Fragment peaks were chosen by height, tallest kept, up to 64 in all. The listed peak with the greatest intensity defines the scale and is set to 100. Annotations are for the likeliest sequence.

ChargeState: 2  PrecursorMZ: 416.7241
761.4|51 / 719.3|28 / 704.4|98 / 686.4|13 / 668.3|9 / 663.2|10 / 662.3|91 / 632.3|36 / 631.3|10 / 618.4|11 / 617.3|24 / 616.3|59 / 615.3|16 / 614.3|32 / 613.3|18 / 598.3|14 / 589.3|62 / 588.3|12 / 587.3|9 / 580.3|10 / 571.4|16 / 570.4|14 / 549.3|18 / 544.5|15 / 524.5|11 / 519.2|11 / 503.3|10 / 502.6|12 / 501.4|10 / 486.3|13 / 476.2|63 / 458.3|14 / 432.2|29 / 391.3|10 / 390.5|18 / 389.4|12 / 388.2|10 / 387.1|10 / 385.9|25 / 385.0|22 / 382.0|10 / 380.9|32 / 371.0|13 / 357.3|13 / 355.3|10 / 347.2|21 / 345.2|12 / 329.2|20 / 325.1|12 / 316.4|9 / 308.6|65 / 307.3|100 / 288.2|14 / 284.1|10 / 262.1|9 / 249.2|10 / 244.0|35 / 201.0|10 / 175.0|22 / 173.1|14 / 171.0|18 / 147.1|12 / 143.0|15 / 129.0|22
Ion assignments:
147.1 → y1
347.2 → y3
476.2 → y4
589.3 → y5
704.4 → y6
761.4 → y7
129.0 → b2
244.0 → b3
486.3 → b5
329.2 → y3-H2O or a4
686.4 → b7 or y6-H2O
Likeliest peptide: AGDLETVK [0.99]
PTMs: none
Chemical formula: C35H61N9O14
Intensity explained: 28%
Bonds covered: 6 of 7
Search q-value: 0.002
Measured neutral mass: 831.434 Da
Residues the ladder does not order: T6-V7

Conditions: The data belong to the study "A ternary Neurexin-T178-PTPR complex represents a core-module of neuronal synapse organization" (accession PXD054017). Species listed for the study: Mus musculus and Rattus norvegicus. Sample conditions: material: brain membrane fraction; treatment: affinity purification with anti-NRX1A; method: Orbitrap Elite, CID top10. The sample was digested using trypsin. Fragments were measured at unit resolution, so match them within 0.5 m/z.